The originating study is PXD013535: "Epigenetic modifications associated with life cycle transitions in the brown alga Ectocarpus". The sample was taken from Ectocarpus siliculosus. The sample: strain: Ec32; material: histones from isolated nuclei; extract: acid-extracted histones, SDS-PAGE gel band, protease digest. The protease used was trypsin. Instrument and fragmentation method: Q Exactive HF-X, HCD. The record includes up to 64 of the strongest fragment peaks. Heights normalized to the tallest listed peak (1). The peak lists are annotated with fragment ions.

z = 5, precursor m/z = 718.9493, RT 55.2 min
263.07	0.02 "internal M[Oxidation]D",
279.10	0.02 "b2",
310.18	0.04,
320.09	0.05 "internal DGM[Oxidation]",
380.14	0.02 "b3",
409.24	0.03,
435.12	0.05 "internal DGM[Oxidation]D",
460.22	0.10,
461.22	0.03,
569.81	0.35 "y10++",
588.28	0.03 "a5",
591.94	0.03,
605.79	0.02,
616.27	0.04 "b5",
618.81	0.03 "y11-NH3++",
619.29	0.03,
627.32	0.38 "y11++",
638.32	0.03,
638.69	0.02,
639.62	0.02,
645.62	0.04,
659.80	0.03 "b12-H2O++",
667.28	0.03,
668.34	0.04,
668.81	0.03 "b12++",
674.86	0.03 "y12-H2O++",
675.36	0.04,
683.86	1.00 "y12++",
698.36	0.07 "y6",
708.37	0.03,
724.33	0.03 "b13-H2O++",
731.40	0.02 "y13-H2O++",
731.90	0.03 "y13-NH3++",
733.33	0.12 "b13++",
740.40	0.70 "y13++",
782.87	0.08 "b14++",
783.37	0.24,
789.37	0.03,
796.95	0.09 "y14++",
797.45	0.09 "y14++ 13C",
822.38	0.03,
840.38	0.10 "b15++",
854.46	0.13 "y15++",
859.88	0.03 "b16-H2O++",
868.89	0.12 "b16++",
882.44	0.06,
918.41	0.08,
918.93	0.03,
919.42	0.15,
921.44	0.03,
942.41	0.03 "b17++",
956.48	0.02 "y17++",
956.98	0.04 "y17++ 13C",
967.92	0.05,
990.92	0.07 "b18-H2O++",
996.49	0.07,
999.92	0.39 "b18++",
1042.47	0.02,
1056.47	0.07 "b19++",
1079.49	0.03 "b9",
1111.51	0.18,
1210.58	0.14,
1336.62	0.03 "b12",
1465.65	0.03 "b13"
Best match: YDTVHGKYDGTVEVDGM[Oxidation]DLILDGQRVPTSHTR - confident, 99%
Modifications: oxidation on M17; Elemental formula: C153H240N44O54S; Error: -0.2 ppm; Protein's organism: Ectocarpus siliculosus; Measured neutral mass: 3589.710 Da